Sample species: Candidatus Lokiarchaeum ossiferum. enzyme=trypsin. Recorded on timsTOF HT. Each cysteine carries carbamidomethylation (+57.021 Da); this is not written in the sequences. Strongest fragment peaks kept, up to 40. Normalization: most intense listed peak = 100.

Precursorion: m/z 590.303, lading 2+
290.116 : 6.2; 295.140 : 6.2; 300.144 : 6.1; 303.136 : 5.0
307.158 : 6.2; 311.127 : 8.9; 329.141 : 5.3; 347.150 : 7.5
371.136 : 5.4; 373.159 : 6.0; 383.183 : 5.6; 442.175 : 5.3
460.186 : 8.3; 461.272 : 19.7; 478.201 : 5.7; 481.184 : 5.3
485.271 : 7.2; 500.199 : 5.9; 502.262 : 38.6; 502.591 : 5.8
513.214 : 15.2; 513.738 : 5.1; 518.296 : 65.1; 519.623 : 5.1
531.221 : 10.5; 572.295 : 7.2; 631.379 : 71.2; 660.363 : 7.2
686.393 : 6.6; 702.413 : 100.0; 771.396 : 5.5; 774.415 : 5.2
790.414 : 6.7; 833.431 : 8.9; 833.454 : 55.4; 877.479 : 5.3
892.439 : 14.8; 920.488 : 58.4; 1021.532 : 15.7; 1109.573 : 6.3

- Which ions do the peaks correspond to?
  m/z 461.272: y(4)
m/z 518.296: y(5) +G
m/z 631.379: y(6) +I
m/z 702.413: y(7) +A
m/z 833.454: y(8) +M
m/z 920.488: y(9) +S
m/z 1021.532: y(10) +T
m/z 478.201: b(5)
m/z 502.262: y(10)-H2O^2
m/z 329.141: b(4)-H2O
m/z 460.186: b(5)-H2O
m/z 531.221: b(6)-H2O
m/z 290.116: int. SMA

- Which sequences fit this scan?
  1. ASTSMAIGSNIK	firm

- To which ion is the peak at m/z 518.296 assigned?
  The signal at m/z 518.296 is annotated y(5): the last 5 residues (GSNIK), charge 1+.

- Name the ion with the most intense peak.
  The peak at m/z 702.413 is y(7): the last 7 residues (AIGSNIK), charge 1+.